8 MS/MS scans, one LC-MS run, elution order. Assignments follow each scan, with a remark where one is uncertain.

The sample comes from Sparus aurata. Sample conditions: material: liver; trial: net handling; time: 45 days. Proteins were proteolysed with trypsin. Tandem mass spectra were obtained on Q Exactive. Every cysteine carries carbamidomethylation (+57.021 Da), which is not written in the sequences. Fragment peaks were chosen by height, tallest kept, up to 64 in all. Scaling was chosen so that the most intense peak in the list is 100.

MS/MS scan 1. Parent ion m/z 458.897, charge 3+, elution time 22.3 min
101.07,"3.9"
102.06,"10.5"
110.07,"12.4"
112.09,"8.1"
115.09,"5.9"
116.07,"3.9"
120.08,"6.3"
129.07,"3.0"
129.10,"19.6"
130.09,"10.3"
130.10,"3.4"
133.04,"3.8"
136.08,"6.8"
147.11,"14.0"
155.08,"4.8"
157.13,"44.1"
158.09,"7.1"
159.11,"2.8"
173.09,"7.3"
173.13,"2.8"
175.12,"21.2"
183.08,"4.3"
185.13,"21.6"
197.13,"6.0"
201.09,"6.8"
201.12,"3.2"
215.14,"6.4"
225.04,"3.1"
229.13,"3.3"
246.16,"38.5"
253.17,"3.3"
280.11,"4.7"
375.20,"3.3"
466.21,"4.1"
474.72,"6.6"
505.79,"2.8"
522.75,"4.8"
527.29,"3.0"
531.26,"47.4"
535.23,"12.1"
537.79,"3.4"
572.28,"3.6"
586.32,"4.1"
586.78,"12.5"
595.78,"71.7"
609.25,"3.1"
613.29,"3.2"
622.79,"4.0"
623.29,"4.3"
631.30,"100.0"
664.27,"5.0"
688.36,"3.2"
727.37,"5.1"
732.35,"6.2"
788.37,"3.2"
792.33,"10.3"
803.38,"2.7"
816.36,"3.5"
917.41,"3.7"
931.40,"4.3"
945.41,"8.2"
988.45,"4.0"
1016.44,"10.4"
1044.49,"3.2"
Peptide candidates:
1. LAELRQECEAR | 0.99
Bonds covered: 10 of 10
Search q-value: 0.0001
Identified fragments:
ion	m/z
y10++	631.30
y9++	595.78
y8++	531.26
a2	157.13
y2	246.16
b2	185.13
y1	175.12
y9-H2O++	586.78
y4	535.23
immonium E	102.06
y6	792.33
immonium R-NH3	112.09
internal AE-CO	173.09
y1-NH3	158.09
internal AE	201.09
y7++	474.72
y5	664.27
y8-NH3++	522.75
internal AE-H2O	183.08
y7-NH3	931.40
y10-NH3++ iso1	623.29
y7-NH3++	466.21
y10-NH3++	622.79
immonium Q	101.07
immonium C(cam)	133.04
y2-NH3	229.13
y3	375.20
y8-NH3	1044.49
internal ELRQ	527.29

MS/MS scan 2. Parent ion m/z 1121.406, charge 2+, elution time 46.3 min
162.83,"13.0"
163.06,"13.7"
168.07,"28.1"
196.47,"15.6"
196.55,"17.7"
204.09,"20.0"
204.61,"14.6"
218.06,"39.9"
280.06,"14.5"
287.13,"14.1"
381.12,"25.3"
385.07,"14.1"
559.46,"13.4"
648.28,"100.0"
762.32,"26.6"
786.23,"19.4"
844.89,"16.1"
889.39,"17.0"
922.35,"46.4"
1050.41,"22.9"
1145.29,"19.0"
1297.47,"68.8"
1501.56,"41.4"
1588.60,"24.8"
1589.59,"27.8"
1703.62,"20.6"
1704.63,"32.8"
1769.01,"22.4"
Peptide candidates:
1. CGYGTDSGFSCQCNPSCER | 0.99
Bonds covered: 10 of 18
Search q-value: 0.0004
Identified fragments:
ion	m/z
y5	648.28
y10	1297.47
y7	922.35
y12	1501.56
b2	218.06
y14 iso1	1704.63
y13 iso1	1589.59
y6	762.32
b3	381.12
y13	1588.60
y8	1050.41
y14	1703.62
y2-NH3	287.13

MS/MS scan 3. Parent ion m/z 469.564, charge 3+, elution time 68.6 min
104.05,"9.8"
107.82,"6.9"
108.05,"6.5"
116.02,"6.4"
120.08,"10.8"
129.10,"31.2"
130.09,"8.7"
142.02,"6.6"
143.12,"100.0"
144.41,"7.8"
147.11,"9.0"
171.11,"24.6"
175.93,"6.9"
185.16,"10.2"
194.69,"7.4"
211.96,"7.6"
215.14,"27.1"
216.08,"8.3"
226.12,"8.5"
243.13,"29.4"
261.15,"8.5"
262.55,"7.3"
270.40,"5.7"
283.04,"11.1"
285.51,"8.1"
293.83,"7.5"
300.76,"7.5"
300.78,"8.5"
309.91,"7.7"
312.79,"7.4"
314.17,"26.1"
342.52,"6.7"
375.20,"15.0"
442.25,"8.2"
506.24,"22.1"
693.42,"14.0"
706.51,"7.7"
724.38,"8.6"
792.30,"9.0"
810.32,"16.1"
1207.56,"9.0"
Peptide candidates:
1. AVLEALGSCMNNK | 0.99
Bonds covered: 6 of 12
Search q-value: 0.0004
Identified fragments:
ion	m/z
a2	143.12
y1-H2O	129.10
internal LE	243.13
internal LE-CO	215.14
internal LEA	314.17
b2	171.11
y4	506.24
y7	810.32
y3	375.20
immonium M	104.05
y7-H2O	792.30
y1	147.11
y1-NH3	130.09
y2	261.15

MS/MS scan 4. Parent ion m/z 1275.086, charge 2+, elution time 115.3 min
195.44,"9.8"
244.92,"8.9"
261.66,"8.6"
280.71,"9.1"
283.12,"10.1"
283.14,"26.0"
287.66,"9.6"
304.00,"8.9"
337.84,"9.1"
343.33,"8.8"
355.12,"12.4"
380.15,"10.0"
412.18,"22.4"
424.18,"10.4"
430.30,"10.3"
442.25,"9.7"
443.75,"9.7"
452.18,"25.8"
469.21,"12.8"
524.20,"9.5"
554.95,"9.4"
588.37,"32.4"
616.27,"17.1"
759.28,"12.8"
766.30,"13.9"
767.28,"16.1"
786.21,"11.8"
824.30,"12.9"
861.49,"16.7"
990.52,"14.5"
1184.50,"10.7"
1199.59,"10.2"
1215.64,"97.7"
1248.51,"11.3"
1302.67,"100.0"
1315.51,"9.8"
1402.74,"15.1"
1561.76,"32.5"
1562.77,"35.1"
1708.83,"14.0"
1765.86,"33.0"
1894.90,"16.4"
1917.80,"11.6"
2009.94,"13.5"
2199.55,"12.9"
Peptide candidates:
1. EENPANEGFCVSPQECLGTGLLK | 0.90
Bonds covered: 10 of 22
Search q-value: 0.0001
Identified fragments:
ion	m/z
y12	1302.67
y11	1215.64
y14 iso1	1562.77
y16	1765.86
y14	1561.76
y6	588.37
internal NPA	283.14
b4-H2O	452.18
internal ENPA	412.18
internal PANEGF	616.27
y8	861.49
y17	1894.90
b7-NH3	767.28
y9	990.52
y15	1708.83
b7-H2O	766.30
b8-NH3	824.30
b3-H2O	355.12
y4	430.30
b5-NH3	524.20

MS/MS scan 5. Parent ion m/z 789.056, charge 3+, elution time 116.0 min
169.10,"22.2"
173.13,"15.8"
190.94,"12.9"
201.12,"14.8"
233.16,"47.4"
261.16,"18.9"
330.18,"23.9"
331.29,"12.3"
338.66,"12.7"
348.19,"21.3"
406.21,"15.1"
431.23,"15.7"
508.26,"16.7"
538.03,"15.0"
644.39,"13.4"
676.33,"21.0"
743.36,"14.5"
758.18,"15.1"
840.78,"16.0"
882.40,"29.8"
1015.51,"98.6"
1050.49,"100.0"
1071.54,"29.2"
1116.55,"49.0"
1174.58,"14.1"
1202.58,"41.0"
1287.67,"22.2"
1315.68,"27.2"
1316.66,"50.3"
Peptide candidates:
1. AERGEVTLSQMIPAFEAECVK | 0.90
Bonds covered: 6 of 20
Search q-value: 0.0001
Identified fragments:
ion	m/z
y9	1050.49
b11	1202.58
y7	882.40
b10	1071.54
b12	1315.68
a12	1287.67
y3	406.21
b7	743.36

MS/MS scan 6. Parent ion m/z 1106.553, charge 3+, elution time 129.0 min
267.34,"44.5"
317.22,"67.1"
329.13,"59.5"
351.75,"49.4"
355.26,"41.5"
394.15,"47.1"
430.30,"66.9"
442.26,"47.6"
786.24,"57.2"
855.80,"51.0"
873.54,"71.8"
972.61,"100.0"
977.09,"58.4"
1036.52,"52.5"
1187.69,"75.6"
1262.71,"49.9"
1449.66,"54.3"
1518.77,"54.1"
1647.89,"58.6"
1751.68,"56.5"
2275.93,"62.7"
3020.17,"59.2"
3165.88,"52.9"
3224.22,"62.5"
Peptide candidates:
1. ANQSIQMACQNLVDPACTQSQVLSAATIVAK | 0.60
Identified fragments:
ion	m/z
y10	972.61
y12	1187.69
y9	873.54
y3	317.22
y4	430.30
internal PAC	329.13
y16	1647.89

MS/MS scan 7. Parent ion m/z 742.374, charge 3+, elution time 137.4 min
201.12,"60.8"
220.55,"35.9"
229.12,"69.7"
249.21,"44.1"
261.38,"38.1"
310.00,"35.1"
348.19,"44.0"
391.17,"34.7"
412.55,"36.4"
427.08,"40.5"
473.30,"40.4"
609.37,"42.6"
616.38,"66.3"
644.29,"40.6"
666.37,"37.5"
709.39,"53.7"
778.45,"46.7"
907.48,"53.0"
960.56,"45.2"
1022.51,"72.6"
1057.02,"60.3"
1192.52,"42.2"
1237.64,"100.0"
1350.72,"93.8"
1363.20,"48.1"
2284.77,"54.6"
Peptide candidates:
1. IDVDNNGFISKDELTELFR | 0.90
Bonds covered: 6 of 18
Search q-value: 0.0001
Identified fragments:
ion	m/z
y10	1237.64
y11	1350.72
y8	1022.51
b2	229.12
a2	201.12
y7	907.48
y6	778.45
internal FIS	348.19

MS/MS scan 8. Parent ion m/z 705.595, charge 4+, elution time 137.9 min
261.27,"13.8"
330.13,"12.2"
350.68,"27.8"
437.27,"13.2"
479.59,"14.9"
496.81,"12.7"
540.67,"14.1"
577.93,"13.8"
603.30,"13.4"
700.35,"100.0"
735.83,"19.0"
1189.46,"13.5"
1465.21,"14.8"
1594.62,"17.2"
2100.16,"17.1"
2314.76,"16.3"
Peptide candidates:
1. VAANSGFDVLCHALESYTALPYHQR | 0.60
Identified fragments:
ion	m/z
y5	700.35
y5++	350.68
y4	603.30